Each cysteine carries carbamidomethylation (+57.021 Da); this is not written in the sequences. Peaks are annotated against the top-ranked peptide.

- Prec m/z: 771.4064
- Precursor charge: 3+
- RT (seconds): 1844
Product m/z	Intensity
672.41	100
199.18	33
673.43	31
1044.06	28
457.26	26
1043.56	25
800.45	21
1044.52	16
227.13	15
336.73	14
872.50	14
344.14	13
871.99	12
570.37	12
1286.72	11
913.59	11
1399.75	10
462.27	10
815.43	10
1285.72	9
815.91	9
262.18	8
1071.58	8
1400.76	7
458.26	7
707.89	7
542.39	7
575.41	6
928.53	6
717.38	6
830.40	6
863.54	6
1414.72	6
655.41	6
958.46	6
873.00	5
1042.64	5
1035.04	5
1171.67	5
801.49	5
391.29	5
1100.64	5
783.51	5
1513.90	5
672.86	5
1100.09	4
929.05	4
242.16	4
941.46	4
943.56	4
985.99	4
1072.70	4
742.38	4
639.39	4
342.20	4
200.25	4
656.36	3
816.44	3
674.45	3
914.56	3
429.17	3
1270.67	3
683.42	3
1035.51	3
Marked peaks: {"y2 +SR": 262.18, "y3 +E": 391.29, "y4 +A": 462.27, "y5 +L": 575.41, "y6 +P": 672.41, "y6^2+": 336.73, "y7 +Q": 800.45, "y8 +L": 913.59, "y9 +E": 1042.64, "y10 +E": 1171.67, "y11 +N": 1285.72, "y14^2+ +SEK": 815.43, "y15^2+ +I": 871.99, "y16^2+ +I": 928.53, "y17^2+ +D": 985.99, "y18^2+ +D": 1043.56, "y19^2+ +I": 1100.09, "b2 +II": 227.13, "b3 +D": 342.20, "b4 +D": 457.26, "b5 +I": 570.37, "b6 +I": 683.42, "b11": 1270.67, "b12 +E": 1399.75, "y7-17": 783.51, "a2": 199.18, "a5": 542.39, "b4 13C": 458.26, "y7 13C": 801.49, "y8 13C": 914.56, "b12 13C": 1400.76}
Call: IIDDIISEKNEELQPLAESR
Conf.: very strong
Molecular formula: C99H166N26O37
Precursor mass error: +2.9 ppm
Cleavages seen: 16 of 19
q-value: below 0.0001
Organism: Nitrosopumilus maritimus
Residues the ladder does not order: S7-K9, S19-R20

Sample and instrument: The sample was sourced from Nitrosopumilus maritimus SCM1. Recorded for this sample: strain: SCM1; material: whole cells; medium: trace metal clean medium with 1 mM ammonia. Proteolytic enzyme: trypsin. The mass spectrometer was Orbitrap Fusion. Fragments were measured at unit resolution, so match them within 0.5 m/z.